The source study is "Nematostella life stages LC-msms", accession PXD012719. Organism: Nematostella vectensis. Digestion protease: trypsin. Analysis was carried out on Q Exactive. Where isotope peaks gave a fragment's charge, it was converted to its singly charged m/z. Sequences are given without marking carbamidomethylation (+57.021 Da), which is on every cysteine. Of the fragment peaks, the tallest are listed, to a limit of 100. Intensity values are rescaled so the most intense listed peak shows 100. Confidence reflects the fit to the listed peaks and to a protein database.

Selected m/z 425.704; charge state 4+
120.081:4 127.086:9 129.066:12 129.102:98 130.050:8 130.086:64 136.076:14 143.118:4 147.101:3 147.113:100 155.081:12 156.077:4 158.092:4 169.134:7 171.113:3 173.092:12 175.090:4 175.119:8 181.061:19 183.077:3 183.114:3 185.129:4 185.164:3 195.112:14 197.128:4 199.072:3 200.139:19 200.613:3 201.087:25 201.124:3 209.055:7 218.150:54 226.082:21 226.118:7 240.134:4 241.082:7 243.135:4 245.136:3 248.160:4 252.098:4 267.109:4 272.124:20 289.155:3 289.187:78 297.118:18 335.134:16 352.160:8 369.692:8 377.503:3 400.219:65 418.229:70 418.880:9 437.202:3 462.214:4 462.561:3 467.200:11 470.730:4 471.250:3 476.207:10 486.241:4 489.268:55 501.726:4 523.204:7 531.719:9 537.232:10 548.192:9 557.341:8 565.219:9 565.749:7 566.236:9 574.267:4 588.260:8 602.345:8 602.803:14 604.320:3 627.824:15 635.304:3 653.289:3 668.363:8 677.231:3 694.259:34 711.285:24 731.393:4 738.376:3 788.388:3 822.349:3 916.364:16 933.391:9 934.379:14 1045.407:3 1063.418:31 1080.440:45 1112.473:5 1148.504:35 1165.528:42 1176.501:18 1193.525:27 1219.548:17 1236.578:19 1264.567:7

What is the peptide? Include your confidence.
ENAMHEKEELAEAAK
Confidence: confident, 99%

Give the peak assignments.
{"129.102": "y1-H2O+", "130.086": "y1-NH3+", "147.113": "y1+", "173.092": "internal-AE-CO", "183.077": "internal-AE-H2O", "185.129": "internal-LA", "200.139": "y2-H2O+", "200.613": "y4-H2O++", "201.087": "internal-AE", "201.124": "y2-NH3+", "218.150": "y2+", "226.082": "b2-H2O+", "243.135": "internal-EL", "245.136": "y5++", "267.109": "internal-HE", "272.124": "internal-AEA", "289.187": "y3+", "297.118": "b3-H2O+", "400.219": "y4-H2O+", "418.229": "y4+", "418.880": "y11+++", "462.561": "y12+++", "471.250": "y5-H2O+", "476.207": "b8-H2O++", "486.241": "y13+++", "489.268": "y5+", "565.219": "b5-H2O+", "602.345": "y6+", "627.824": "y11++", "694.259": "b6-H2O+", "731.393": "y7+", "822.349": "b7-H2O+", "1080.440": "b9-H2O+", "1193.525": "b10-H2O+", "1264.567": "b11-H2O+"}

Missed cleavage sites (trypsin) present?
Total missed: 1 (after K7).

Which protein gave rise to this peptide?
FERM domain-containing protein (NEMVEDRAFT_v1g247943, A7SXF9), residues 410 to 424.

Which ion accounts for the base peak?
m/z 147.113 is assigned as y1+, that is, the last residue (K), charge 1+.

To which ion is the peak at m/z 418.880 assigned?
The peak at m/z 418.880 belongs to y11+++, i.e. the last 11 residues (HEKEELAEAAK), charge 3+.